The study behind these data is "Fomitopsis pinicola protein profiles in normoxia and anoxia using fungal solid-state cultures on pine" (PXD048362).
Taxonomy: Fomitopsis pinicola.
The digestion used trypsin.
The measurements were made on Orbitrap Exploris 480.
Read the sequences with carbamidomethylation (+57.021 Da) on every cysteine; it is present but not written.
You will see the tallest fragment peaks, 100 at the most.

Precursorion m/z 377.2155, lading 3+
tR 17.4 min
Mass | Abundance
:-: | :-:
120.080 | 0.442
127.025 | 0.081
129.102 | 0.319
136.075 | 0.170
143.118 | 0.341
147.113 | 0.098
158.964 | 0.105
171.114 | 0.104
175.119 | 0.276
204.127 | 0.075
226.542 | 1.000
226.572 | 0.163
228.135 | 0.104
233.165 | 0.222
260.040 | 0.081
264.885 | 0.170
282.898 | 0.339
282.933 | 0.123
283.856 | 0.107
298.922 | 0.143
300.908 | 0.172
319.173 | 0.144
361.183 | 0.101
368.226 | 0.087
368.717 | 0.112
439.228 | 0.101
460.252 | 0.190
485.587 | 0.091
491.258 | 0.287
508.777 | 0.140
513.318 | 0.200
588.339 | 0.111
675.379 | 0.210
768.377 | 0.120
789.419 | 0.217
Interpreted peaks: 175.119 -> y1 +R | 361.183 -> y3 +EG | 460.252 -> y4 +V | 675.379 -> y6 +SK | 789.419 -> y7 +N | 508.777 -> y10^2 +GGI | 171.114 -> b2 +LG | 228.135 -> b3 +G | 143.118 -> a2
Candidate: LGGINSKVEGR
ID confidence: high, 99%
Also possible: n/a
Elemental formula: C47H84N16O16
Calculated mass: 1128.6251 Da
Precursor mass error: -0.4 ppm
Intensity explained: 25%
Cleavages seen: 8 of 10
Protein: Piwi domain-containing protein (FOMPIDRAFT_1026829, S8EPA5)
Residues: 390-400
Measured neutral mass: 1128.625 Da